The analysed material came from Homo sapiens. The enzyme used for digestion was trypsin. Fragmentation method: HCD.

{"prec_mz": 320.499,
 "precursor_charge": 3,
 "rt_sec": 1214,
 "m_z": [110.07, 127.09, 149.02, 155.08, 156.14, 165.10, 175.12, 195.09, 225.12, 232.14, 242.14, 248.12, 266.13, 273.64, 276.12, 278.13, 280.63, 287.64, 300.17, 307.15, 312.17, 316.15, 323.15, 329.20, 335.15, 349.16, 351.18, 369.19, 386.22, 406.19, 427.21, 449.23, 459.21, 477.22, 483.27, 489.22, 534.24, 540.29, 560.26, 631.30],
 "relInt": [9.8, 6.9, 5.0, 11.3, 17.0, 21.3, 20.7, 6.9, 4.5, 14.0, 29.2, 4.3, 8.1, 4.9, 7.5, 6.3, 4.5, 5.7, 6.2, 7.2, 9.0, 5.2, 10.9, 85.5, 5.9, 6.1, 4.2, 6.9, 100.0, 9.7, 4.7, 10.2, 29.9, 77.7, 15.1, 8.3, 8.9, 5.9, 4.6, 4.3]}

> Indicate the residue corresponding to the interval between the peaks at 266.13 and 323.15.
The difference is 57.02, which corresponds to glycine (G), residue mass 57.02.

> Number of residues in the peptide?
Peptide length = 11 residues.

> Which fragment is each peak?
175.12 y1
232.14 y2
329.20 y3
165.10 y3(2+)
386.22 y4
483.27 y5
242.14 y5(2+)
540.29 y6
266.13 b3
323.15 b4
477.22 b6
287.64 b7(2+)
631.30 b8
316.15 b8(2+)
312.17 y3-NH3
369.19 y4-NH3
248.12 b3-H2O
459.21 b6-H2O
307.15 b8-H2O(2+)
449.23 a6
127.09 int(GP-CO)
155.08 int(GP)
195.09 int(GH)
349.16 int(GHGP)
110.07 imm. H

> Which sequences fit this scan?
AGHGPGPGPGR (confidence 99%)

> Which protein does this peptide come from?
Transcriptional adapter 3 (TADA3, O75528), residues 110 to 120.

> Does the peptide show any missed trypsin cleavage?
No.